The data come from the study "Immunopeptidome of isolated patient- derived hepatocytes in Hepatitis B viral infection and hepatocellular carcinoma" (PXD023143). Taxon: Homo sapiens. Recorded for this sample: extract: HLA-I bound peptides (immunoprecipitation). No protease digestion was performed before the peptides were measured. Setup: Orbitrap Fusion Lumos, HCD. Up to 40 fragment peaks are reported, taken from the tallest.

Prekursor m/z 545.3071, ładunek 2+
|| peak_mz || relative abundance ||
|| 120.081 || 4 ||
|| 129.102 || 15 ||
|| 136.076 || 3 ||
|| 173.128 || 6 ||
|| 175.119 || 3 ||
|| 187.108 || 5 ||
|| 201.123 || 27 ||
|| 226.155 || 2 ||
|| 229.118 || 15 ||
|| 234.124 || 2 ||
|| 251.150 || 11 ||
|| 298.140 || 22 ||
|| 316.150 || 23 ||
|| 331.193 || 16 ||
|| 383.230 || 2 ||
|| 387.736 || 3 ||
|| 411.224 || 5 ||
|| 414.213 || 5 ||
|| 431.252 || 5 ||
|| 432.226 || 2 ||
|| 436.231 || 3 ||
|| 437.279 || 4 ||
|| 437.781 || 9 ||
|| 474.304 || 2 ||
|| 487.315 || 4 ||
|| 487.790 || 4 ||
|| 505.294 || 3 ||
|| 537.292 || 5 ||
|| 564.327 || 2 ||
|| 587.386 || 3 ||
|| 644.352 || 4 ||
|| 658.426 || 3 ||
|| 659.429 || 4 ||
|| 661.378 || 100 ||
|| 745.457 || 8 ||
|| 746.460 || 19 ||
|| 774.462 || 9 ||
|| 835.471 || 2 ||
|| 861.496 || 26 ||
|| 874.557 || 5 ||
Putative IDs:
1. DLSIPKNFR (near certain)
Elemental formula: C49H80N14O14 | Monoisotopic mass: 1088.5978 Da | Error: +1.7 ppm | Explained intensity: 69% | Source protein: Ras-responsive element-binding protein 1 (RREB1, Q92766) | Residues: 936-944 | Taxon: Homo sapiens | Observed mass: 1088.600 Da | Residues whose order the peaks leave open: N7-F8
Peaks accounted for:
175.119: y1
436.231: y3
564.327: y4
661.378: y5
331.193: y5^2+
774.462: y6
387.736: y6^2+
861.496: y7
431.252: y7^2+
487.790: y8^2+
229.118: b2
316.150: b3
644.352: y5-NH3
298.140: b3-H2O
411.224: b4-H2O
201.123: a2
226.155: int PK
120.081: Imm-F
Likely also present: DVKSALSIVR (2+, m/z 544.33): y4 474.304, y5 587.386, y6 658.426, y7 745.457